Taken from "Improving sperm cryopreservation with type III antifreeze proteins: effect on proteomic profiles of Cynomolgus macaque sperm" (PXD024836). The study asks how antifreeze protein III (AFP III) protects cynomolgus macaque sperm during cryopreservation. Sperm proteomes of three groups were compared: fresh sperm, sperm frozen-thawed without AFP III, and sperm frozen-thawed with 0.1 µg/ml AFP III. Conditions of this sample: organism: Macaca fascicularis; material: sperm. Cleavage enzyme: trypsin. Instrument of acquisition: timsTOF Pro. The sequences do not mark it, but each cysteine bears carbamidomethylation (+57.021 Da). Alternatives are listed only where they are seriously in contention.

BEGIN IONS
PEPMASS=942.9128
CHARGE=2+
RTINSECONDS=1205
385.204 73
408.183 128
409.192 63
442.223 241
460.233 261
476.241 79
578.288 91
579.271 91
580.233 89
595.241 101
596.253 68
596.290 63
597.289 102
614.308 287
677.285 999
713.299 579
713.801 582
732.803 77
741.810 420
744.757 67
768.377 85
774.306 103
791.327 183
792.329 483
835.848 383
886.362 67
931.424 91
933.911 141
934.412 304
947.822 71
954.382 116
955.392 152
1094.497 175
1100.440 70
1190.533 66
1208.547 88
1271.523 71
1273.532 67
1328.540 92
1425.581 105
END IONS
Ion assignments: {"408.183": "y3 +CTK", "580.233": "y5 +GD", "677.285": "y6 +P", "791.327": "y7 +N", "954.382": "y8 +Y", "1271.523": "y11 +PGY", "1328.540": "y12 +G", "1425.581": "y13 +P", "713.299": "y13^2+", "741.810": "y14^2+ +G", "792.329": "y15^2+ +T", "835.848": "y16^2+ +S", "886.362": "y17^2+ +T", "460.233": "b5", "614.308": "b7 +PG", "768.377": "b9 +PG", "931.424": "b10 +Y", "1094.497": "b11 +Y", "1208.547": "b12 +N", "774.306": "y7-NH3", "732.803": "y14-H2O^2+", "385.204": "b4-H2O", "442.223": "b5-H2O", "596.290": "b7-H2O", "1190.533": "b12-H2O", "933.911": "precursor-H2O^2+", "934.412": "precursor-NH3^2+", "595.241": "internal PGYYN", "713.801": "y13^2+ M+1"}
Leading candidate: LTSTGPGPGYYNPGDCTK
Confidence: 99%
Alternative assignments: none in contention
Molecular formula: C81H121N21O29S; Calculated monoisotopic mass: 1883.8360 Da; Bonds covered: 13 of 17; Neutral mass: 1883.811 Da; Residues whose order the peaks leave open: P8-G9, G14-D15, C16-K18